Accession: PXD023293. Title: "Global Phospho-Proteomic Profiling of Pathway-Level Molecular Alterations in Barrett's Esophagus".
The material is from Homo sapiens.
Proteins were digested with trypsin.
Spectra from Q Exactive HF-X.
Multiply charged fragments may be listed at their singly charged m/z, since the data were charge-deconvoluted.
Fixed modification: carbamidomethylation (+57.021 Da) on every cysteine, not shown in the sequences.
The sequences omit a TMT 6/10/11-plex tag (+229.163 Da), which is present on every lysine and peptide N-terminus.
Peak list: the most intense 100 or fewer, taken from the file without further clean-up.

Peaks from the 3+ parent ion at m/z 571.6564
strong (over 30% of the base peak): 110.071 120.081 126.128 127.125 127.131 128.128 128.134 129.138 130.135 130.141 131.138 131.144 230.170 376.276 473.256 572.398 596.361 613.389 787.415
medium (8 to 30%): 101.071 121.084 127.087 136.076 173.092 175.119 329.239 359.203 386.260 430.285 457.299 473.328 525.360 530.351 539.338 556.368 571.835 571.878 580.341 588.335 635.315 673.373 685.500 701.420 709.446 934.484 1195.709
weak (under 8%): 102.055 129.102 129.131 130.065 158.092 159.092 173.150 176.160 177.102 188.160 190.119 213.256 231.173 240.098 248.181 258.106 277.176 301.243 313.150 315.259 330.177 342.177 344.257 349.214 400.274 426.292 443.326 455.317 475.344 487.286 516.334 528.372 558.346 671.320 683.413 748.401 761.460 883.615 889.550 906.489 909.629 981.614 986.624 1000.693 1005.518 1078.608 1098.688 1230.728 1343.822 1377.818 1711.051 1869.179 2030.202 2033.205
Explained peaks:
  101.071 immonium Q
  102.055 immonium E
  120.081 immonium F
  121.084 immonium F isotope
  126.128 tag reporter
  127.125 tag reporter
  127.131 tag reporter
  128.128 tag reporter
  128.134 tag reporter
  129.131 tag reporter
  129.138 tag reporter
  130.135 tag reporter
  130.141 tag reporter
  131.138 tag reporter
  131.144 tag reporter
  158.092 y1-NH3
  175.119 y1
  230.170 intact tag
  231.173 intact tag isotope
  301.243 a1
  329.239 b1
  342.177 y3-NH3
  359.203 y3
  426.292 b2
  525.360 b3
  635.315 y5
  709.446 b5
  748.401 y6
Candidates, best first:
1. VPVPSQQLFEPSR - 0.99
PTMs: only the fixed ones; Elemental formula: C75[13C]4H126N19[15N]O22; Monoisotopic mass: 1711.9460 Da; Explained intensity: 50%; Cleavages seen: 8 of 12; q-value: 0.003; From protein: Phosphatidylinositol-3,5-bisphosphate 3-phosphatase MTMR3 (MTMR3, Q13615); Observed mass: 1711.947 Da; Residues the ladder does not order: P4-S5, F9-E10, P11-S12